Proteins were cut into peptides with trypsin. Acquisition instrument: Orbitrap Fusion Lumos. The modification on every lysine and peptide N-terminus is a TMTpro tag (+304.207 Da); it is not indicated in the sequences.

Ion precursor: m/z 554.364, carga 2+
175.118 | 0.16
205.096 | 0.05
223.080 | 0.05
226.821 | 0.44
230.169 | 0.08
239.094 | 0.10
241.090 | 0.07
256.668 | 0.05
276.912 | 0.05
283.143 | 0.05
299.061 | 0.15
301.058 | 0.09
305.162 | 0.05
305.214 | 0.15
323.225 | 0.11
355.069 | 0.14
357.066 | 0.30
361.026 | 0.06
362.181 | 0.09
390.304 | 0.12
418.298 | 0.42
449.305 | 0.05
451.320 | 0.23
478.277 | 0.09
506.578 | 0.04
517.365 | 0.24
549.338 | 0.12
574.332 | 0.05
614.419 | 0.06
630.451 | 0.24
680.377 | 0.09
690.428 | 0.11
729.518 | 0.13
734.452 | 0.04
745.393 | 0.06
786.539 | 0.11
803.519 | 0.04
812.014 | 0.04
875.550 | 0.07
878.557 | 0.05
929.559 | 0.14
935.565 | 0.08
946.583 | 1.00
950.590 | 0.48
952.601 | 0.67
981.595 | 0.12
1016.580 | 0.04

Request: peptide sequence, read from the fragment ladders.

Neutral precursor mass: 1106.713 Da, from m/z 554.364 at charge 2+.

y-ion ladder, read starting at the C-terminus, from H2O plus a proton (19.018):
y1 175.118: +156.100 = R
y? 478.277: +303.159 = possibly F + R (order not shown)
y? 690.428: +212.151 = possibly L/I + V (order not shown)
End of the y ladder to MH+: 417.29 = L/I with the terminal +304.21

b ladder (N-terminus first), start = proton (1.007):
b1 418.298: +417.291 = L/I with the terminal +304.21
b2 517.365: +99.067 = V
b3 630.451: +113.086 = L/I
b4 729.518: +99.067 = V
b5 786.539: +57.021 = G
Step from the final b ion to the whole peptide (MH+ - H2O): 303.17 = possibly F + R (order not shown)

b 786.539 plus y 175.118 differs from the neutral mass plus two protons by 147.07 = F

Peptide: IVLVGFR | calculated mass: 1106.714 Da. Caveat: nothing in these steps tells L from I.

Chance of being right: 98%
Fragment matches:
175.118 → y(1)
305.162 → y(2)-NH3
305.214 → whole tag
362.181 → y(3)-NH3
390.304 → a(1)
418.298 → b(1)
478.277 → y(4)
517.365 → b(2)
574.332 → y(5)-NH3
630.451 → b(3)
690.428 → y(6)
729.518 → b(4)
786.539 → b(5)